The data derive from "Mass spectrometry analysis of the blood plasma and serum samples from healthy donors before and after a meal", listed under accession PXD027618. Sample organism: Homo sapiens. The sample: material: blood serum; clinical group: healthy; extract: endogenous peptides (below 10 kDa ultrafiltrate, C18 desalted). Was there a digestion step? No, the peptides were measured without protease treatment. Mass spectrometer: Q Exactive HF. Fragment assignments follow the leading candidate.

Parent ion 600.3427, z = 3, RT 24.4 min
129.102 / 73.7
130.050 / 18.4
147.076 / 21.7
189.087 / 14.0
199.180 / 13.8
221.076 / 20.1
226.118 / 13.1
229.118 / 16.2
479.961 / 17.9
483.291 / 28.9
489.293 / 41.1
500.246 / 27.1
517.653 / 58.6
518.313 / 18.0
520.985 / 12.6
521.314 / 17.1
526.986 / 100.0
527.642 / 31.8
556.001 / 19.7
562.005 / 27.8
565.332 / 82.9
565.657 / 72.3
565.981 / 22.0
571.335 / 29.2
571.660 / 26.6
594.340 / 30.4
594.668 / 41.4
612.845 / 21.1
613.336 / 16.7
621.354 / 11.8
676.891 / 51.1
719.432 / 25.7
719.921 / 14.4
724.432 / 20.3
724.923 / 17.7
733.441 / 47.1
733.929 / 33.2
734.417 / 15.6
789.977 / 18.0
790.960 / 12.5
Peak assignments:
mz,ion
221.076,y2
562.005,y15^3
500.246,b4
613.336,b5
612.845,b11^2
676.891,b12^2
733.441,b13^2
789.977,b14^2
724.432,b13-H2O^2
724.923,b13-NH3^2
594.340,prec-H2O^3
594.668,prec-NH3^3
Possible sequences: {"DRIDIANARAKKLIDS": "good, 90%"}
Monoisotopic mass: 1798.0061 Da; Error: +0.1 ppm; Bond coverage: 7 of 15; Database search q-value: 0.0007; Protein match: Synaptosomal-associated protein 23 (SNAP23, O00161); Location: 196-211; Residues the ladder does not order: R2-D4, A6-K11, D15-S16